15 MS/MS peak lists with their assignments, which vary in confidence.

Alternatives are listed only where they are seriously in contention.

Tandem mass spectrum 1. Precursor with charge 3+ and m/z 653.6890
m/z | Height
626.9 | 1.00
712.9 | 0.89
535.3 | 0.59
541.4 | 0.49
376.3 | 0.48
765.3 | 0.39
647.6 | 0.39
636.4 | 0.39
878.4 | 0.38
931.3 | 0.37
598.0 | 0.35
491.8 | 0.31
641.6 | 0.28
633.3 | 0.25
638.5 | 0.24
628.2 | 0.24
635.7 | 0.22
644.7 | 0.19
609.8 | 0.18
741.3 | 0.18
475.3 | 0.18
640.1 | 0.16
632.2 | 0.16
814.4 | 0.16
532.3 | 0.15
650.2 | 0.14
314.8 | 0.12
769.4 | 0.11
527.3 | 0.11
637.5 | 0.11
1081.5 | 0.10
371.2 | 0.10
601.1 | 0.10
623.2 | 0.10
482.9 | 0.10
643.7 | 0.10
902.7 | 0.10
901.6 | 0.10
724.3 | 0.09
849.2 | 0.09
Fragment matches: 712.9 = b11^2 | 535.3 = y4 | 541.4 = b8^2 | 765.3 = y6 | 647.6 = precursor-H2O^3 | 878.4 = y7 | 598.0 = b9^2 | 491.8 = b7^2 | 633.3 = y5-NH3 | 628.2 = b3 | 609.8 = y11^2 | 741.3 = b4 | 632.2 = y5-H2O | 532.3 = b8-H2O^2 | 650.2 = y5 | 314.8 = b3^2 | 769.4 = b12^2 | 1081.5 = b8 | 371.2 = b4^2 | 482.9 = b7-H2O^2 | 724.3 = b4-NH3
Peptide matches: {"[TMT6plex]-RLEIPGSVLDDLC[Carbamidomethyl]SR": "99%"}
Formula: C80[13C]4H144N23[15N]O27S | Monoisotopic mass: 1958.0458 Da | Error: -0.3 ppm | Matched intensity: 56% | Organism: Mus musculus

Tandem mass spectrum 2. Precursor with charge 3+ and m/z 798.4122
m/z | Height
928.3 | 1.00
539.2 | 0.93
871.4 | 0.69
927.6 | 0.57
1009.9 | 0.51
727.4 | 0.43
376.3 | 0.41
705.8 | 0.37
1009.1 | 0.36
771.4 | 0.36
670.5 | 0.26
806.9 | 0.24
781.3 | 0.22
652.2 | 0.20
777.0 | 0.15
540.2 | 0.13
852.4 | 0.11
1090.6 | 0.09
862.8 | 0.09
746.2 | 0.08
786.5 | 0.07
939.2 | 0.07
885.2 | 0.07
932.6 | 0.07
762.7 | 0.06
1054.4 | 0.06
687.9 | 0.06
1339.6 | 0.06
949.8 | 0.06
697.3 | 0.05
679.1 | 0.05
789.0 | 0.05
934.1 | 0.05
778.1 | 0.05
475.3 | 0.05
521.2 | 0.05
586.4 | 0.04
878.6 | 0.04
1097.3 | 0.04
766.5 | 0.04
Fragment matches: 928.3 = b14^2 | 539.2 = y2 | 871.4 = b13^2 | 1009.9 = b15^2 | 376.3 = y1 | 705.8 = b10^2 | 771.4 = b11^2 | 670.5 = b9^2 | 781.3 = y4 | 652.2 = y3 | 540.2 = y2+i | 852.4 = y5 | 862.8 = b13-H2O^2 or b13-NH3^2 | 746.2 = b4-H2O | 1054.4 = y7 | 1339.6 = b9
Peptide matches: {"[TMT6plex]-YQNEFNTNVAMAEIYK[TMT6plex]": "90%"}
Formula: C102[13C]8H167N23[15N]2O32S | Monoisotopic mass: 2392.2139 Da | Error: +0.4 ppm | Matched intensity: 66% | Organism: Mus musculus

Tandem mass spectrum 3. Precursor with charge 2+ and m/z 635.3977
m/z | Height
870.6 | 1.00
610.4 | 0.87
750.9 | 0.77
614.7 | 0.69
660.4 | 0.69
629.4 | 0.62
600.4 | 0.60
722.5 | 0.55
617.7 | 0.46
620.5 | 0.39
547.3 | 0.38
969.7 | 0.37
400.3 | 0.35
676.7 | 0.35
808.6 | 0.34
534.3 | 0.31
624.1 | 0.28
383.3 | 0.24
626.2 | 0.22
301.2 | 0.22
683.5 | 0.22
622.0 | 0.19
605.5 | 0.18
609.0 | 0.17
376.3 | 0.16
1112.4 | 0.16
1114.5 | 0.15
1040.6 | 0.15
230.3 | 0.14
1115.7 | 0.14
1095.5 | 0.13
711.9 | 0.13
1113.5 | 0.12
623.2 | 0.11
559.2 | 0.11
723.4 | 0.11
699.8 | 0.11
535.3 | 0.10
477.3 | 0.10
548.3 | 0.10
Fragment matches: 870.6 = y7 | 610.4 = y5 | 660.4 = b4 | 547.3 = b3 | 969.7 = y8 | 400.3 = y3 or b2 | 383.3 = y3-NH3 or b2-NH3 | 626.2 = precursor-H2O^2 | 301.2 = b1 | 548.3 = b3+i
Peptide matches: {"[TMT6plex]-AVFLPLPQR": "99%"}
Formula: C58[13C]4H101N14[15N]O13 | Monoisotopic mass: 1268.7808 Da | Error: +0.1 ppm | Matched intensity: 36% | Organism: Mus musculus

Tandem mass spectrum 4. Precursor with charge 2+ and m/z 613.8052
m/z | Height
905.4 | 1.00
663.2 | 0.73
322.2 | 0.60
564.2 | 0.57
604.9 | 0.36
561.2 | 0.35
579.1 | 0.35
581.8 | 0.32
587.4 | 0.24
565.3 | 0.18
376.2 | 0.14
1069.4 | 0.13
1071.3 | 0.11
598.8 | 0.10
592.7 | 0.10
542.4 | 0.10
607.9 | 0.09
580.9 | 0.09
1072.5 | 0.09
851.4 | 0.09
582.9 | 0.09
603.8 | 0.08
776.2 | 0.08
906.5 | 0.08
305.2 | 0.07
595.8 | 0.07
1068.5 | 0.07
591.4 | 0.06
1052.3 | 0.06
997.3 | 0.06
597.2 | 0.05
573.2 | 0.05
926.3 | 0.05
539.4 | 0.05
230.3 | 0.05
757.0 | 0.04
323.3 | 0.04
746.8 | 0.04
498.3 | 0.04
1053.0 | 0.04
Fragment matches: 905.4 = b6 | 663.2 = b4 | 322.2 = y2 | 564.2 = y4 | 604.9 = precursor-H2O^2 | 565.3 = y4+i | 776.2 = b5 | 906.5 = b6+i | 305.2 = y2-NH3 | 1052.3 = b7 | 926.3 = y7
Peptide matches: {"[TMT6plex]-AC[Carbamidomethyl]SDLEFR": "95%"}
Formula: C49[13C]4H84N13[15N]O17S | Monoisotopic mass: 1225.5964 Da | Error: -0.5 ppm | Matched intensity: 55% | Organism: Mus musculus

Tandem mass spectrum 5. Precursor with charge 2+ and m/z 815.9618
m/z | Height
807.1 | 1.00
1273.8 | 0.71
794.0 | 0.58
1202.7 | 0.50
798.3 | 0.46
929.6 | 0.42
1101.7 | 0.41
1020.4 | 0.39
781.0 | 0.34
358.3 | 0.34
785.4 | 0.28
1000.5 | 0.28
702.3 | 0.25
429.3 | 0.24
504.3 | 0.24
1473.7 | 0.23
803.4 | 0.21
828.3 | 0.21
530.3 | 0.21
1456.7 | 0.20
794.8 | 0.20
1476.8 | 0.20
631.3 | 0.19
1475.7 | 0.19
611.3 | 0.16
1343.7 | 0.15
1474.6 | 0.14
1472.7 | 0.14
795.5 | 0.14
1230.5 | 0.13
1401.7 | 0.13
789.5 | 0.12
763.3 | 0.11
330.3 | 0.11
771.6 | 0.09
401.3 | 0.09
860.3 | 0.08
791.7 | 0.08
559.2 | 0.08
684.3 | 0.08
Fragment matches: 807.1 = precursor-H2O^2 | 1273.8 = y12 | 1202.7 = y11 | 929.6 = y8 | 1101.7 = y10 | 1020.4 = b8 | 358.3 = b1 | 785.4 = b6-H2O | 1000.5 = y9 | 702.3 = b5 | 429.3 = b2 | 803.4 = b6 | 828.3 = y7 | 530.3 = b3 | 1456.7 = b12 | 631.3 = b4 | 611.3 = y5 | 1343.7 = b11 | 1230.5 = b10 | 330.3 = a1 | 771.6 = y6 | 401.3 = y3 or a2 | 860.3 = b7 | 684.3 = b5-H2O
Peptide matches: {"[TMT6plex]-QATTATGC[Carbamidomethyl]PLLIR": "99%"}
Formula: C67[13C]4H124N19[15N]O21S | Monoisotopic mass: 1629.9075 Da | Error: +0.9 ppm | Matched intensity: 67% | Organism: Mus musculus

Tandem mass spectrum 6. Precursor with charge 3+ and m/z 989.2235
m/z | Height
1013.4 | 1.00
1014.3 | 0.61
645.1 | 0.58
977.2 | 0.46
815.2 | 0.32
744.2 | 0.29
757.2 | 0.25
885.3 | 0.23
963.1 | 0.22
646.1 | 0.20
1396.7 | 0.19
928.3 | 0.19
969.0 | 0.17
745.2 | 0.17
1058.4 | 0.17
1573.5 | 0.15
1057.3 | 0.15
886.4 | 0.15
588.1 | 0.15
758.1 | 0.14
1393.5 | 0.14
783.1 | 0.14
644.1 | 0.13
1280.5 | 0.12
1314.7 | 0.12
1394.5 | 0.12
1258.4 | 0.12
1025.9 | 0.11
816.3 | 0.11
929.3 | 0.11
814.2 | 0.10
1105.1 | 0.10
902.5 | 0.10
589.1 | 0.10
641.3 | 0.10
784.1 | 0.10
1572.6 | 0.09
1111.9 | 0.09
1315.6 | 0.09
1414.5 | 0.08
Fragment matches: 1013.4 = b8 | 1014.3 = b8+i | 645.1 = y5 | 977.2 = y18^2 | 815.2 = y7 | 744.2 = y6 | 757.2 = b5 | 885.3 = b7 | 646.1 = y5+i | 928.3 = y8 | 745.2 = y6+i | 1057.3 = y9 | 886.4 = b7+i | 588.1 = y4 | 758.1 = b5+i | 1393.5 = b12 | 644.1 = b4 | 1280.5 = b11 | 1314.7 = b24^2 | 1394.5 = b12+i | 1258.4 = b23^2 | 816.3 = y7+i | 929.3 = y8+i | 814.2 = b6 | 1105.1 = y21^2 | 1572.6 = y14 | 1111.9 = b20^2 | 1414.5 = y12
Peptide matches: {"[TMT6plex]-TLTVLGAQPGLLSAEDLELAVGHLYR": "99%"}
Formula: C131[13C]4H222N33[15N]O40 | Monoisotopic mass: 2964.6487 Da | Error: -0.0 ppm | Matched intensity: 80% | Organism: Mus musculus

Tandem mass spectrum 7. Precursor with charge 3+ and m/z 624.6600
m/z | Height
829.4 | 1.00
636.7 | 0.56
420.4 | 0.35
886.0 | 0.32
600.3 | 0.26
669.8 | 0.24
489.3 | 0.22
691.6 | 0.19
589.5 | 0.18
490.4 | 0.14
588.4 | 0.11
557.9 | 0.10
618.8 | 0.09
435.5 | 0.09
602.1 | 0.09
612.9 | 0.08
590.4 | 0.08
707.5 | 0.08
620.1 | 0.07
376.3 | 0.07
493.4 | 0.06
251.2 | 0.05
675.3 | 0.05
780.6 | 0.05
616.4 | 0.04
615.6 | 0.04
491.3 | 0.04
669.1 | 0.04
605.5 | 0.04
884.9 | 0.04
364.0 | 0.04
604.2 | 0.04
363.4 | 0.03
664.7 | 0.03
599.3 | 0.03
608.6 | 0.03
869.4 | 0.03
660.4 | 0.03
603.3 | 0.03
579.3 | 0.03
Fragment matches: 829.4 = b6 | 618.8 = precursor-H2O^3 | 435.5 = y9^2 | 602.1 = y6 | 675.3 = b4 | 599.3 = y13^2 | 869.4 = y9 | 603.3 = y6+i | 579.3 = b10^2
Peptide matches: {"[TMT6plex]-SQTEPGSSPGIPSGVSR": "90%"}
Formula: C75[13C]4H131N22[15N]O29 | Monoisotopic mass: 1870.9588 Da | Error: -0.3 ppm | Matched intensity: 28%

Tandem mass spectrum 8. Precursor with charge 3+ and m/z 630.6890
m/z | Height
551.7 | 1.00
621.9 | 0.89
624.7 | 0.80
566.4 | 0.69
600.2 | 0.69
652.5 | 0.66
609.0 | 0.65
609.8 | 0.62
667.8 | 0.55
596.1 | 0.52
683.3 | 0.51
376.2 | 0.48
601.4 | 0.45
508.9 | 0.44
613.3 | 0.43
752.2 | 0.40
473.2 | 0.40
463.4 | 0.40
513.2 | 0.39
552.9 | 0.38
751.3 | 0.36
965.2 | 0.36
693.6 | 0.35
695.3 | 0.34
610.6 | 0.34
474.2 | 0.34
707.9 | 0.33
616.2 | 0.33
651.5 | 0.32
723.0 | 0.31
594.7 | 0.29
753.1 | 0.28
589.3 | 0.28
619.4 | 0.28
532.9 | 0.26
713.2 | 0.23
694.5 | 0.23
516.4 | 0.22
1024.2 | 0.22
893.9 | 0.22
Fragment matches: 624.7 = precursor-H2O^3 | 600.2 = y3 | 376.2 = y1 | 463.4 = y6^2 | 513.2 = y2 | 965.2 = b6 | 616.2 = b3 | 594.7 = y8^2 | 589.3 = b8^2 | 532.9 = b7^2 | 713.2 = y4
Peptide matches: {"[TMT6plex]-WAESFDVLLSHK[TMT6plex]": "99%"}
Formula: C83[13C]8H138N18[15N]2O23 | Monoisotopic mass: 1889.0453 Da | Error: -0.1 ppm | Matched intensity: 26% | Organism: Mus musculus

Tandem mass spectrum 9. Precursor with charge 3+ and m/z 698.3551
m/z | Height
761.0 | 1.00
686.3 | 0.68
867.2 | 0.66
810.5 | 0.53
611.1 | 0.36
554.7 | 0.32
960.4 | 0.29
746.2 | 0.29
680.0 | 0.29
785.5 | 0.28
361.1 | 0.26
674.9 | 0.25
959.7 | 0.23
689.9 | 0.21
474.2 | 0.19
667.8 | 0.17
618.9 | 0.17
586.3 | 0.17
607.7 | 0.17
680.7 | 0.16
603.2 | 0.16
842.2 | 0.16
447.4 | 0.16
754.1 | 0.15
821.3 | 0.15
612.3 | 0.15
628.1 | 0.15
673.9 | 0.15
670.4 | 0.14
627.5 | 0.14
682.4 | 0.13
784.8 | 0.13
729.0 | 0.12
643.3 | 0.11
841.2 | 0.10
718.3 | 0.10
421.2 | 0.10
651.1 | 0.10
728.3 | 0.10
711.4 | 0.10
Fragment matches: 867.2 = b14^2 | 810.5 = b13^2 | 361.1 = y2 | 474.2 = y3 | 603.2 = y4 | 821.3 = y6 | 841.2 = b6
Peptide matches: {"[TMT6plex]-GTNPLEQDSTFAELWR": "90%"}
Formula: C90[13C]4H142N23[15N]O30 | Monoisotopic mass: 2092.0428 Da | Error: +0.3 ppm | Matched intensity: 22% | Organism: Mus musculus

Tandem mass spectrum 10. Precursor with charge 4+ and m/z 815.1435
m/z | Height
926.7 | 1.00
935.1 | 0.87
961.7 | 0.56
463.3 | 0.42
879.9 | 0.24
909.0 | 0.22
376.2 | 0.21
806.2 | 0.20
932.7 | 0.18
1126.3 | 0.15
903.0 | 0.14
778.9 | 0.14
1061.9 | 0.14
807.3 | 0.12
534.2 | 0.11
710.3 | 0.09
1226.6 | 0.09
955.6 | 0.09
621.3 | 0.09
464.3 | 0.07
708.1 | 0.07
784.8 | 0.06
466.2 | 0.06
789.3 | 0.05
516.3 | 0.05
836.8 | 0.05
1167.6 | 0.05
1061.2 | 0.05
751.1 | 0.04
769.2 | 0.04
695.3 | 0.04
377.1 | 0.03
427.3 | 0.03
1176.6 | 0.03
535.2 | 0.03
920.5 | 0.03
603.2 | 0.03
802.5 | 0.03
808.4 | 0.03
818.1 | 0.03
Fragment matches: 935.1 = b17^2 | 463.3 = y2 | 376.2 = y1 | 806.2 = b15^2 | 1126.3 = b21^2 or y21-H2O^2 | 1061.9 = b20^2 | 807.3 = y6 | 534.2 = y3 | 621.3 = y4 | 464.3 = y2+i | 789.3 = y6-H2O | 516.3 = y3-H2O | 1167.6 = b22-H2O^2 | 377.1 = y1+i | 1176.6 = b22^2 | 535.2 = y3+i | 603.2 = y4-H2O | 808.4 = y6+i
Peptide matches: {"[TMT6plex]-DEGEGAEASVGAGDHQEPGVETVGESASK[TMT6plex]": "90%"}
Formula: C128[13C]8H215N35[15N]2O55 | Monoisotopic mass: 3256.5373 Da | Error: +2.3 ppm | Matched intensity: 45% | Organism: Mus musculus

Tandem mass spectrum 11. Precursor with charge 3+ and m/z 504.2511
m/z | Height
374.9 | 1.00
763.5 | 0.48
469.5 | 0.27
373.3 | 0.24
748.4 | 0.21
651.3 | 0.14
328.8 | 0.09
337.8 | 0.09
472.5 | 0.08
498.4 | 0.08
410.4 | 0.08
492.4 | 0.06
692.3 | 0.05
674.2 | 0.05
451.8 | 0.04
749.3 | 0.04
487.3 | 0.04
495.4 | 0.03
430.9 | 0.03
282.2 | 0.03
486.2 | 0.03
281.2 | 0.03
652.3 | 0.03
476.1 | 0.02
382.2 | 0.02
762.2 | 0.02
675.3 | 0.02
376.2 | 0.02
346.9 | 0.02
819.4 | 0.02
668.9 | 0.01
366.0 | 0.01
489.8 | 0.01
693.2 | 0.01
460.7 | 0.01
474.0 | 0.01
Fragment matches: 374.9 = y7^2 | 763.5 = b5 | 748.4 = y7 | 651.3 = y6 | 410.4 = y8^2 | 692.3 = b4 | 674.2 = b4-H2O | 451.8 = y9-H2O^2 | 749.3 = y7+i | 487.3 = b2-NH3 | 430.9 = b6^2 | 486.2 = b2-H2O | 652.3 = y6+i | 476.1 = a2 | 675.3 = b4-H2O+i | 819.4 = y8 | 693.2 = b4+i
Peptide matches: {"[TMT6plex]-NC[Carbamidomethyl]STAPPGNAHR": "90%"}
Formula: C58[13C]4H100N21[15N]O20S | Monoisotopic mass: 1509.7309 Da | Error: +0.3 ppm | Matched intensity: 67% | Organism: Mus musculus

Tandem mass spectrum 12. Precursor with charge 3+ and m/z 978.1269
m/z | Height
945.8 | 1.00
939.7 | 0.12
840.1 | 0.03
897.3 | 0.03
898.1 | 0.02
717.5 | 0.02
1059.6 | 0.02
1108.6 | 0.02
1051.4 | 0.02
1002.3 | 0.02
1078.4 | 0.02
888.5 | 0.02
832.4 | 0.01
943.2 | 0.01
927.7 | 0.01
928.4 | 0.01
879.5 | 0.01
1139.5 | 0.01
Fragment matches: 945.8 = precursor-H3PO4^3 | 840.1 = y12^2 | 897.3 = y13^2 | 717.5 = y4
Peptide matches: {"[TMT6plex]-RES[Phospho]VVSGDDRAEEDMDDVLEK[TMT6plex]": "45%", "[TMT6plex]-RESVVS[Phospho]GDDRAEEDMDDVLEK[TMT6plex]": "45%"}
Organism: Mus musculus

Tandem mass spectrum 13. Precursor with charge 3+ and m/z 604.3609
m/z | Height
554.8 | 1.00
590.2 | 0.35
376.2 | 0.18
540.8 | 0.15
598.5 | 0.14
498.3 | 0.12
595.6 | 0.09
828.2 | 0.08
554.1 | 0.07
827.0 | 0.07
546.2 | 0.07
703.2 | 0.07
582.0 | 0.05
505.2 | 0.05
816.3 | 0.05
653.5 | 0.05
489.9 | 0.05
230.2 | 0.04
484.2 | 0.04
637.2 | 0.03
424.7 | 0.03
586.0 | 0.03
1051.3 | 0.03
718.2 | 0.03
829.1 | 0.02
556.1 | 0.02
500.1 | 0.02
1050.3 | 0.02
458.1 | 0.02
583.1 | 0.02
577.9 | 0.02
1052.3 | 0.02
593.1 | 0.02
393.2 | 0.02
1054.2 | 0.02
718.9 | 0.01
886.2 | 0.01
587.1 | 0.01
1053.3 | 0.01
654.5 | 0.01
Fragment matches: 554.8 = b7^2 | 376.2 = y1 | 598.5 = precursor-H2O^3 | 498.3 = b6^2 | 595.6 = b8-H2O^2 or b8-NH3^2 | 703.2 = y4 | 505.2 = y2 | 816.3 = y5 | 637.2 = b3 | 424.7 = b5^2 | 718.2 = b10^2 | 500.1 = b2
Peptide matches: {"[TMT6plex]-NRHPNFLVVEK[TMT6plex]": "99%"}
Formula: C77[13C]8H137N21[15N]2O20 | Monoisotopic mass: 1810.0619 Da | Error: -0.6 ppm | Matched intensity: 58% | Organism: Mus musculus

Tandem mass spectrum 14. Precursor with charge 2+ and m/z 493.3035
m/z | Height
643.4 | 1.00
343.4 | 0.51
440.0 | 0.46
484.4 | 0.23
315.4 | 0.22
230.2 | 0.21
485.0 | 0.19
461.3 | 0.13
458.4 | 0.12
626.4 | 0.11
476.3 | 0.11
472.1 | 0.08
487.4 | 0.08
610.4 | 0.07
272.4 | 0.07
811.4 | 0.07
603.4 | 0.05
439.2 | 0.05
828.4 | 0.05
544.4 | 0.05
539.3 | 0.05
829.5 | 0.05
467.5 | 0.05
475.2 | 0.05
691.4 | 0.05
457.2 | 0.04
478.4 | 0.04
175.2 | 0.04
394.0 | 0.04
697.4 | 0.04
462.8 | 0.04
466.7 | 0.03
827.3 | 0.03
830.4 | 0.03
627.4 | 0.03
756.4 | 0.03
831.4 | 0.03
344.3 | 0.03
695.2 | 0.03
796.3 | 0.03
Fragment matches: 643.4 = y6 | 343.4 = b1 | 440.0 = b2 | 484.4 = precursor-H2O^2 | 315.4 = a1 | 626.4 = y6-NH3 | 610.4 = b4 | 811.4 = b6 | 539.3 = b3 | 175.2 = y1 | 697.4 = b5 | 627.4 = y6-NH3+i
Peptide matches: {"[TMT6plex]-IPVASNR": "98%"}
Formula: C40[13C]4H77N12[15N]O12 | Monoisotopic mass: 984.5919 Da | Error: +0.5 ppm | Matched intensity: 61% | Organism: Mus musculus

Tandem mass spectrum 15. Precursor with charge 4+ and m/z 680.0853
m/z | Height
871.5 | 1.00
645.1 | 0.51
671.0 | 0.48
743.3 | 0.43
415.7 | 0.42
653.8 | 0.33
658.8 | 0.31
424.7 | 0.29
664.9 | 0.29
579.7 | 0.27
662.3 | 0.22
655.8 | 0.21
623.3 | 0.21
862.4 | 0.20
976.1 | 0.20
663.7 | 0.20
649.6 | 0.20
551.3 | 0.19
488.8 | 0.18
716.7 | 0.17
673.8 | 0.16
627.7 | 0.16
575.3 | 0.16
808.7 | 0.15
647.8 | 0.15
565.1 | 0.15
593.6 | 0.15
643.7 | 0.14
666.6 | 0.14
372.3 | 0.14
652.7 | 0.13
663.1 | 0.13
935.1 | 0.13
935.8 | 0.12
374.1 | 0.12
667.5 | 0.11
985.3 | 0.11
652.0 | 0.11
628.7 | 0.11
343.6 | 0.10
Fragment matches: 871.5 = y17^2 | 743.3 = y7 | 579.7 = y11^2 | 551.3 = y10^2 | 575.3 = y5 | 643.7 = y12^2 | 372.3 = y7^2 | 935.8 = y18^2
Peptide matches: {"[TMT6plex]-SAQC[Carbamidomethyl]TAQPLSTGQGPC[Carbamidomethyl]TPALEASR": "90%"}
Formula: C108[13C]4H186N33[15N]O40S2 | Monoisotopic mass: 2716.3112 Da | Error: +0.3 ppm | Matched intensity: 27% | Organism: Mus musculus

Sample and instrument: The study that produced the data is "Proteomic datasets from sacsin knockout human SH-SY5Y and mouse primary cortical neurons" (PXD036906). Sample from Mus musculus. Lysates acetone precipitated, reduced, alkylated, trypsin digested, TMT labelled and mixed, high pH reversed-phase fractionated into 24 concatenated fractions; nanoLC C18 on Orbitrap Fusion Lumos in SPS-MS3 mode. Digestion enzyme: trypsin. Fragmentation method: CID. Fragments were measured at unit resolution, so match them within 0.5 m/z.